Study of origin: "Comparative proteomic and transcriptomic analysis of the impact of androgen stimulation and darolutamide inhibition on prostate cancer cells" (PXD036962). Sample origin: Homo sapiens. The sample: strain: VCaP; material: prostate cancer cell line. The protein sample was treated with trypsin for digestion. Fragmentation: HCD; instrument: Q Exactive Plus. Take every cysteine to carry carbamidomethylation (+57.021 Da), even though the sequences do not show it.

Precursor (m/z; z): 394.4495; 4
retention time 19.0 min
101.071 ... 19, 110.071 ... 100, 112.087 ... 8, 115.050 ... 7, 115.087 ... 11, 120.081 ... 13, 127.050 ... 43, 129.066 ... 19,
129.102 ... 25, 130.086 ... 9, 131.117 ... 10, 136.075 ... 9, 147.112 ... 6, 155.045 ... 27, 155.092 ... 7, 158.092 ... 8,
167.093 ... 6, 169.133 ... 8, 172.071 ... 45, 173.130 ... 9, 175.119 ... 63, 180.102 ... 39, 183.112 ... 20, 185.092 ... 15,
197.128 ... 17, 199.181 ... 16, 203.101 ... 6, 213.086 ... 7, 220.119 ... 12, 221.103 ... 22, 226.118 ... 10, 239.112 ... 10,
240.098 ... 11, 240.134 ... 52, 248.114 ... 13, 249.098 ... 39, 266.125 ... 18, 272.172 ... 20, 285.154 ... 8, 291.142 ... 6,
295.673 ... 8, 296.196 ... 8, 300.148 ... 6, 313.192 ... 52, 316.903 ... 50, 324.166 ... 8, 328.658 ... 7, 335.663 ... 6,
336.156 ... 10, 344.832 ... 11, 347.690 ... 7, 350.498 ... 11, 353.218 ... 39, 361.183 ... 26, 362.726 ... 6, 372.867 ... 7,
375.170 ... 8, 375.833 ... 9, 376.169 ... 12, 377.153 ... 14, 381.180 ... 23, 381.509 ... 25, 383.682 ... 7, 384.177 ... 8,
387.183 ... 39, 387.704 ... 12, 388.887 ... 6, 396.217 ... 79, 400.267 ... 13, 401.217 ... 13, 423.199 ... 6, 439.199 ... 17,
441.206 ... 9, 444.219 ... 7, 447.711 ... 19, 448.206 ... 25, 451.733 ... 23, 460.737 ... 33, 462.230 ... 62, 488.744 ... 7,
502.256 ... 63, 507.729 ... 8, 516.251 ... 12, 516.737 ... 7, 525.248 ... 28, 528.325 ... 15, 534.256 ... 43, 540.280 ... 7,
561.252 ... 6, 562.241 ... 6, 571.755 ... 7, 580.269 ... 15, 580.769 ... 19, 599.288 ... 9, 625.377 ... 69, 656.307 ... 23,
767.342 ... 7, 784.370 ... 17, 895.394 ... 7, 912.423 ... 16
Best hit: GNLIQHQQGHTGER
Probability: 0.99
Theoretical neutral mass: 1573.7710 Da | Matched intensity: 38% | Observed mass: 1573.769 Da | Order not fixed by the main ion series: G1-N2, I4-Q5, G12-E13
Labelled peaks:
101.07: imm Q
110.07: imm H
112.09: imm R-NH3
155.05: b2-NH3
158.09: y1-NH3
172.07: b2
175.12: y1
285.15: b3
291.14: y5-H2O²⁺
300.15: y5²⁺
328.66: y6²⁺
350.50: y9³⁺
361.18: y3
383.68: y7-H2O²⁺
384.18: y7-NH3²⁺
387.70: b7-NH3²⁺
396.22: b7²⁺
444.22: y4-H2O
447.71: y8-H2O²⁺
448.21: y8-NH3²⁺
451.73: b8-NH3²⁺
462.23: y4
488.74: b9²⁺
516.74: y9-NH3²⁺
525.25: y9²⁺
580.27: y10-H2O²⁺
580.77: y10-NH3²⁺
599.29: y5
656.31: y6
767.34: y7-NH3
784.37: y7
895.39: y8-NH3
912.42: y8